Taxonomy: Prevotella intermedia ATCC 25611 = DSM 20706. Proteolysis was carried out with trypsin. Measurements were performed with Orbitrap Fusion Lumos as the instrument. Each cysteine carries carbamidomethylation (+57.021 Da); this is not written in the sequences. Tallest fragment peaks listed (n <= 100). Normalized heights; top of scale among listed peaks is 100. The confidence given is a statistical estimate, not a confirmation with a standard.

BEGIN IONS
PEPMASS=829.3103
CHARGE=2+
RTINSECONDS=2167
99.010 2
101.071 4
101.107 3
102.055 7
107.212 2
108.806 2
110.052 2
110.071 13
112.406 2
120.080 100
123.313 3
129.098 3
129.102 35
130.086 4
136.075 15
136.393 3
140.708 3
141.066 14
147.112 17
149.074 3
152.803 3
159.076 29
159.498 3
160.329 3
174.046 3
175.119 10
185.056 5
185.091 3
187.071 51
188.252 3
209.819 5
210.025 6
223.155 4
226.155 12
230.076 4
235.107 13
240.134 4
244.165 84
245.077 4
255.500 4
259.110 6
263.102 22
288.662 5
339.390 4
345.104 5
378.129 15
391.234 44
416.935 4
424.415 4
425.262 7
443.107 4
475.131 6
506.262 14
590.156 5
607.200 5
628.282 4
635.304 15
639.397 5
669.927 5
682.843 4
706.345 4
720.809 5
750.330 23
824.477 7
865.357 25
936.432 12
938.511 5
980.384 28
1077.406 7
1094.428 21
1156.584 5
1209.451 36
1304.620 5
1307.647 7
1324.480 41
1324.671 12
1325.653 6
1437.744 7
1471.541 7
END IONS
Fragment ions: imm F at 120.080 | y2 at 244.165 | b2 at 187.071 | y3 at 391.234 | y11 at 1324.480 | y10 at 1209.451 | y1-H2O at 129.102 | a2 at 159.076 | y8 at 980.384 | y7 at 865.357 | y6 at 750.330 | int FD at 263.102 | y9 at 1094.428 | y1 at 147.112 | int FDD at 378.129 | y5 at 635.304 | y4 at 506.262 | int FD-CO at 235.107 | y2-H2O at 226.155 | y12 at 1471.541 | y9-NH3 at 1077.406 | imm E at 102.055 | int DDDE at 475.131 | int DDN at 345.104 | int DN at 230.076 | y1-NH3 at 130.086 | int DE at 245.077 | imm K at 101.107
Suggested sequence: GEFDDNDDDEDFPK (0.99)
Elemental formula: C69H92N16O32 | Theoretical neutral mass: 1656.6064 Da | Matched intensity: 72% | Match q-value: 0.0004 | Neutral mass: 1656.606 Da | Residues whose order the peaks leave open: G1-E2
Looks chimeric with: TEKEYGDIIISANNNGQTLHLR [z=3] - y1 at 175.119 | y3 at 425.262 | y5 at 639.397 | y7 at 824.477 | b8 at 936.432 | y8 at 938.511 | y12 at 1324.671